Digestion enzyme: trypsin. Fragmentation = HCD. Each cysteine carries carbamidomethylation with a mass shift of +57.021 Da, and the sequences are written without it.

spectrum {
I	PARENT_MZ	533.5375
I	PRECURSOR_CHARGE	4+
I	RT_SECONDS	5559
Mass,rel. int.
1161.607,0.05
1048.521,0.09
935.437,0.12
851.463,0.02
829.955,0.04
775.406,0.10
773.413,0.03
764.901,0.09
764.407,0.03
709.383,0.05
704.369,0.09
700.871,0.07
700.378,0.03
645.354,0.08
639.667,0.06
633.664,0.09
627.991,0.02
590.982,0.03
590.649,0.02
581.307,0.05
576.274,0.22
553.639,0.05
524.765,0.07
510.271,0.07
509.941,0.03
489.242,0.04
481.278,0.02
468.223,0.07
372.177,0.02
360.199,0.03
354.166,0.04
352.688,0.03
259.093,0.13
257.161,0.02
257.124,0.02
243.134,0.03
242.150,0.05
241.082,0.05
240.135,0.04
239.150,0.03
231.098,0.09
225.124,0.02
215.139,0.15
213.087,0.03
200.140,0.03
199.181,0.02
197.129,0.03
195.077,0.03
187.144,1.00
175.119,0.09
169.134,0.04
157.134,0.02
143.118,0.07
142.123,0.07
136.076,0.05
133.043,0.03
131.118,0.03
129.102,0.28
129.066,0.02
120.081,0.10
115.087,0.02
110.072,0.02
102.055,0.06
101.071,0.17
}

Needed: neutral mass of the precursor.
Subtract 1.00728 from the m/z and multiply the result by 4: 2130.121 Da.

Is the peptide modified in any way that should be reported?
No, nothing to report.

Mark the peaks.
y1 +R (175.119), y3 +NA (360.199), y4 +E (489.242), y7 +SKA (775.406), y8 +C (935.437), y8^2 (468.223), y9 +L (1048.521), y9^2 (524.765), y10 +I (1161.607), y10^2 (581.307), y11^2 +K (645.354), y12^2 +Q (709.383), y13^2 +Q (773.413), y14^2 +L (829.955), y14^3 (553.639), y16^3 +EE (639.667), b2 +TI (215.139), y12-H2O^2 (700.378), y12-NH3^2 (700.871), y13-H2O^2 (764.407), y13-NH3^2 (764.901), b2-H2O (197.129), a2 (187.144), int KA (200.140), int IE-H2O (225.124), int EE-CO (231.098), int EE-H2O (241.082), int LQ (242.150), int IE (243.134), int QQ (257.124), int QK (257.161), int EE (259.093), int IEE-H2O (354.166), int IEE (372.177), Imm-Q (101.071), Imm-E (102.055), Imm-C(cam) (133.043)

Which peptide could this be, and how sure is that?
- TIEELQQKILCSKAENAR	99%

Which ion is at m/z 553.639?
Assignment for m/z 553.639: y14^3, i.e. the last 14 residues (LQQKILCSKAENAR), charge 3+.